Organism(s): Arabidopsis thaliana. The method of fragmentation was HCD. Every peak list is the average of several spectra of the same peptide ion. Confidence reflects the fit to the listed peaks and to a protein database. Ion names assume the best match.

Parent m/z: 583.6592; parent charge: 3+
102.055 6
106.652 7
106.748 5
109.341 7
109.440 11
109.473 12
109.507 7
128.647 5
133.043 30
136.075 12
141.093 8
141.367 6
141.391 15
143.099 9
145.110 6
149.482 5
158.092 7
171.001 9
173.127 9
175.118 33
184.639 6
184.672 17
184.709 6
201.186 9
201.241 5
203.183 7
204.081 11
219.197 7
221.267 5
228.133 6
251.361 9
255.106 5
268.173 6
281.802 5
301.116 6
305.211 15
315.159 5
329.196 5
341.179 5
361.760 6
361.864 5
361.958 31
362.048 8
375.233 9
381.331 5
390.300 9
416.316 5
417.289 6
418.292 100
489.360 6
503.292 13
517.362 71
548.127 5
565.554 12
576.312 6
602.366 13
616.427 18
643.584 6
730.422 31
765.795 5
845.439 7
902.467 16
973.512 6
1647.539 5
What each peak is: 133.043 = imm(C(cam)), 158.092 = y1-NH3, 175.118 = y1, 228.133 = internal VQ, 301.116 = internal AGDG, 305.211 = cleaved tag, 315.159 = internal VQS, 375.233 = y3, 390.300 = a1, 418.292 = b1, 489.360 = a2, 503.292 = y4, 517.362 = b2, 602.366 = y5, 616.427 = b3, 730.422 = y7, 845.439 = y8, 902.467 = y9, 973.512 = y10
Ranked matches: {"[iTRAQ8plex]-LVVC[Carbamidomethyl]AGDGAVQSLR": "99%"}
Mods: an iTRAQ 8-plex tag on the N-terminus and carbamidomethylation on C4
Formula: C67[13C]7H129N22[15N]O23S
Calculated monoisotopic mass: 1747.9558 Da
Share of listed intensity explained: 53%
Backbone bonds with an ion: 11 of 13
Source protein: Probable inactive shikimate kinase like 1, chloroplastic (SKL1, Q9LW20)
Protein positions: 162-175
Species: Arabidopsis thaliana
Order not fixed by the main ion series: G8-A9, S12-L13